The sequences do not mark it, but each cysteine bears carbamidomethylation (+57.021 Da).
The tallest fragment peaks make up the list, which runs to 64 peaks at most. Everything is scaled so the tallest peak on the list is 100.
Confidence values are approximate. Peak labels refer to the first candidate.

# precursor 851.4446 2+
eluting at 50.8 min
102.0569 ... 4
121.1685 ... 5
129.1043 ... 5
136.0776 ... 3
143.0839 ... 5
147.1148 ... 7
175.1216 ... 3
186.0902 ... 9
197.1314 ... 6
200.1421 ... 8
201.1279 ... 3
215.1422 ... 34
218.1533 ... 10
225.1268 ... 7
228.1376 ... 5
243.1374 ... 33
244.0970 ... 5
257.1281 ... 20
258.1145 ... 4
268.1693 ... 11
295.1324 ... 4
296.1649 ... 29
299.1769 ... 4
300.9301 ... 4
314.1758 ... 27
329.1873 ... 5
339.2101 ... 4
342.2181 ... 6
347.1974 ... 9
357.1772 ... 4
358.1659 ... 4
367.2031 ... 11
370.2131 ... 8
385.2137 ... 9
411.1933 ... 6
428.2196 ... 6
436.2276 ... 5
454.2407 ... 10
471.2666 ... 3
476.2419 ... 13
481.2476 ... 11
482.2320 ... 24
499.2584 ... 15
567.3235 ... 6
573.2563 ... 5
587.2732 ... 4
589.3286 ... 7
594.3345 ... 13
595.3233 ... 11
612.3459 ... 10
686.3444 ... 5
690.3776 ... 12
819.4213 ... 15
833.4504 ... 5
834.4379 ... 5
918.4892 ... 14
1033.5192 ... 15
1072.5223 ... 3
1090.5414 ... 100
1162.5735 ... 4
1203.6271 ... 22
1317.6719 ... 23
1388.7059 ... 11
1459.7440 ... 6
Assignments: {"1090.5414": "y10", "215.1422": "a2", "243.1374": "b2", "296.1649": "b3-H2O", "314.1758": "b3", "482.2320": "b5-NH3", "1317.6719": "y12", "1203.6271": "y11", "257.1281": "internal AAN", "499.2584": "b5", "819.4213": "y7", "1033.5192": "y9", "918.4892": "y8", "476.2419": "y4", "594.3345": "b6-H2O", "690.3776": "y6", "367.2031": "b4-H2O", "481.2476": "b5-H2O", "595.3233": "b6-NH3", "1388.7059": "y13", "612.3459": "b6", "218.1533": "y2", "186.0902": "internal AN", "385.2137": "b4", "347.1974": "y3", "200.1421": "y2-H2O", "370.2131": "internal LAAN", "589.3286": "y5", "225.1268": "b2-H2O", "147.1148": "y1", "1459.7440": "y14", "686.3444": "y13-NH3++", "129.1043": "y1-H2O", "143.0839": "internal AA", "228.1376": "internal NI", "329.1873": "y3-H2O", "299.1769": "internal ANI", "102.0569": "a1", "201.1279": "y2-NH3", "471.2666": "a5", "1072.5223": "y10-H2O"}
Proposed peptide: ELAANIGDVETLEEAK
How sure: 0.99
Theoretical neutral mass: 1700.8469 Da
Mass error: +16.3 ppm
Bonds covered: 14 of 15
Observed mass: 1700.875 Da
Order not fixed by the main ion series: E1-L2

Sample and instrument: Conditions of this sample: material: bacterial cells; medium: meat simulation medium; time: exponential growth phase. Digested with trypsin. Which instrument and fragmentation? Q Exactive HF-X and HCD.